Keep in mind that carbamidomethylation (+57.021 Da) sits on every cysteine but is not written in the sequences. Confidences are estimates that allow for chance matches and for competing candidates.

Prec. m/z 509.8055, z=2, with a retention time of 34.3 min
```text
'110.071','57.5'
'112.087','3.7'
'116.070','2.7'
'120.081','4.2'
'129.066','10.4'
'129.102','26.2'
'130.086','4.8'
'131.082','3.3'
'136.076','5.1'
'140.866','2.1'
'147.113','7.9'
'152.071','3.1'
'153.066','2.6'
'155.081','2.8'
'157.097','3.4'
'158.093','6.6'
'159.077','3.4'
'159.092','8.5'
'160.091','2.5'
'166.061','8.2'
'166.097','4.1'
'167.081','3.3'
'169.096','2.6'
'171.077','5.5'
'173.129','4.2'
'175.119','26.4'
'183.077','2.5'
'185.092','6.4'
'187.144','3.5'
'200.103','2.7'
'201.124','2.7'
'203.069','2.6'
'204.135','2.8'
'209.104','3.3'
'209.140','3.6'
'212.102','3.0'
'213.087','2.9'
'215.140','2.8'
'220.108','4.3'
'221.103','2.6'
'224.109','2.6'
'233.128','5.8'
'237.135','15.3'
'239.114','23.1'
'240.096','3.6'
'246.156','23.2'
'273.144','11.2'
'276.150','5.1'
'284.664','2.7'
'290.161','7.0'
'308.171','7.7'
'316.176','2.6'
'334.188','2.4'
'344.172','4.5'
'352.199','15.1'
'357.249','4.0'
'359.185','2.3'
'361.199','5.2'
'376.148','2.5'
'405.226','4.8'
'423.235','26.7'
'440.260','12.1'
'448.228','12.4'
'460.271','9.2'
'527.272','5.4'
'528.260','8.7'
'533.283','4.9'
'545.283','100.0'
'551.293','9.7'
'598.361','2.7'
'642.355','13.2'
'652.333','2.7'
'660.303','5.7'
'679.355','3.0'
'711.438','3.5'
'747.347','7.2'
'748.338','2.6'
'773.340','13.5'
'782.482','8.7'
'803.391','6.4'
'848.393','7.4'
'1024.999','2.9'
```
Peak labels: y1 +K (147.113); y3 +PL (357.249); y6 +SPG (598.361); y7 +I (711.438); y8 +A (782.482); y9^2 +H (460.271); b2 +VH (237.135); b3 +A (308.171); y1-H2O (129.102); y1-NH3 (130.086); b3-H2O (290.161); a2 (209.140); immonium H (110.071)
Rank 1: VHAISPGPLK
ID confidence: near certain
Competing matches: none
Calculated monoisotopic mass: 1017.5971 Da
Explained intensity: 23%
Cleavages seen: 6 of 9
Apparently also in the isolation window: HTLAQQTSDPSWR, 3+, precursor 509.58. Ions: y1 (175.119); b2 (239.114); b3 (352.199); y2 (361.199); b4 (423.235); y3 (448.228); y4 (545.283); b5 (551.293); b6 (679.355); y7 (848.393)

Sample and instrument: Sample origin: Cupriavidus metallidurans CH34. Protein cleavage by trypsin. The instrument in this experiment was Orbitrap Exploris 480; ions were fragmented by HCD.